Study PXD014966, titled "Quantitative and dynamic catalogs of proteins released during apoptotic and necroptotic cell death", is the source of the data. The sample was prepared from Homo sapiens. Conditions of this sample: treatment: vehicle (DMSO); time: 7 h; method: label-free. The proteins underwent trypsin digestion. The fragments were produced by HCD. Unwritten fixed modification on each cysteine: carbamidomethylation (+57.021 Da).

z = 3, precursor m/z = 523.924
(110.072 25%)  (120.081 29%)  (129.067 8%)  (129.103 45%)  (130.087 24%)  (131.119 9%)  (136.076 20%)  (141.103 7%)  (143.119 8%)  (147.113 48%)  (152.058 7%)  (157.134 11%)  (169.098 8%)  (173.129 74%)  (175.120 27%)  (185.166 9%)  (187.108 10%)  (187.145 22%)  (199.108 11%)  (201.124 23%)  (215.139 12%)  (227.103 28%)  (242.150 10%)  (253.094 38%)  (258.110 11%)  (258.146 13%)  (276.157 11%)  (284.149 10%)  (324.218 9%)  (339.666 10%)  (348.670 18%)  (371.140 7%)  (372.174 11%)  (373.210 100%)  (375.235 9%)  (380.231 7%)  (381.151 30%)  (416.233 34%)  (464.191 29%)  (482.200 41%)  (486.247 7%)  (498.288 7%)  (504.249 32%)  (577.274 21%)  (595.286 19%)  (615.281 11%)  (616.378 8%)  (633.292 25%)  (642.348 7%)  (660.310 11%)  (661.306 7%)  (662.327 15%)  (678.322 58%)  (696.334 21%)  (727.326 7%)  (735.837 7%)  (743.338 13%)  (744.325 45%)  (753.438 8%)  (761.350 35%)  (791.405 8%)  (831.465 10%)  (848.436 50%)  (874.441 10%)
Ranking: {"DHQTITIQEMPEK": "confident, 99%"}
Modifications: none | Elemental formula: C66H108N18O24S | Monoisotopic mass: 1568.7505 Da | Protein match: DNA replication licensing factor MCM3 (MCM3, P25205) | Position in protein: 195-207 | Protein's organism: Homo sapiens | Neutral mass: 1568.750 Da | Order not shown by the fragments: D1-H2
Labelled peaks: y1 +K (147.113), y2 +E (276.157), y3 +P (373.210), y3 2+ (187.108), y4 +M (504.249), y5 +E (633.292), y6 +Q (761.350), y7 +I (874.441), b2 +DH (253.094), b3 +Q (381.151), b4 +T (482.200), b5 +I (595.286), b6 +T (696.334), b6 2+ (348.670), y1-H2O (129.103), y1-NH3 (130.087), y2-H2O (258.146), y5-H2O (615.281), y6-H2O (743.338), y6-NH3 (744.325), y6-H2O 2+ (372.174), b4-H2O (464.191), b5-H2O (577.274), b6-H2O (678.322), b6-H2O 2+ (339.666), b7-H2O (791.405), internal TI-CO (187.145), internal PE-CO (199.108), internal TI (215.139), internal PE (227.103), internal IQ (242.150), internal QE (258.110), imm. H (110.072)